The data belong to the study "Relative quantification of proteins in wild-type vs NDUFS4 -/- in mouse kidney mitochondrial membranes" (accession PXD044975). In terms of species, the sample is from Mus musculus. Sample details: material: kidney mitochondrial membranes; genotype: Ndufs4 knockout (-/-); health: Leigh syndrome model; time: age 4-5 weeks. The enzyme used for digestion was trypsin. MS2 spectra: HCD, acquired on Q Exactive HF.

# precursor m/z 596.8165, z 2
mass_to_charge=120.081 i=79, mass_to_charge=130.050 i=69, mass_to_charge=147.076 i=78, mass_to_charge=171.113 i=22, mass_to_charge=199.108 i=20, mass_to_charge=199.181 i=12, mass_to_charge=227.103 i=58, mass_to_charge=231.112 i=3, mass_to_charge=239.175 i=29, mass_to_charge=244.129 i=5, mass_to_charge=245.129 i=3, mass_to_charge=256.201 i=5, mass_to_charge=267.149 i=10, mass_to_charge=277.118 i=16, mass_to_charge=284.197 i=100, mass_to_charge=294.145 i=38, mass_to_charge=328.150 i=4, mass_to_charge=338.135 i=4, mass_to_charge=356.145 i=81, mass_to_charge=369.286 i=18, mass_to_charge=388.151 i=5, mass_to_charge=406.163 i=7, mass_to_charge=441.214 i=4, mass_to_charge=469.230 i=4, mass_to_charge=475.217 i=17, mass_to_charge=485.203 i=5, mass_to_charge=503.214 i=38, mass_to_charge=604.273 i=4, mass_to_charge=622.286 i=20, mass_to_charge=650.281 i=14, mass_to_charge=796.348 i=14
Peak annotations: b3 284.197, int(PEE) 356.145, imm. F 120.081, y1 147.076, y1-NH3 130.050, int(PE) 227.103, y2 294.145, int(PEEF) 503.214, b2 171.113, int(PE-CO) 199.108, y2-NH3 277.118, y6 796.348, int(PEEFF) 650.281, int(EEF) 406.163, int(EEF-H2O) 388.151, a3 256.201, y3 441.214, int(IPEE) 469.230, int(PEE-H2O) 338.135
Suggested sequence: LGLIPEEFFQ [almost certain, 99%]
Modifications: none
Protein: ATP synthase peripheral stalk subunit b, mitochondrial (Atp5pb, Q9CQQ7)
Position in protein: 56-65
Organism: Mus musculus
Cleavage: one end was not made by the enzyme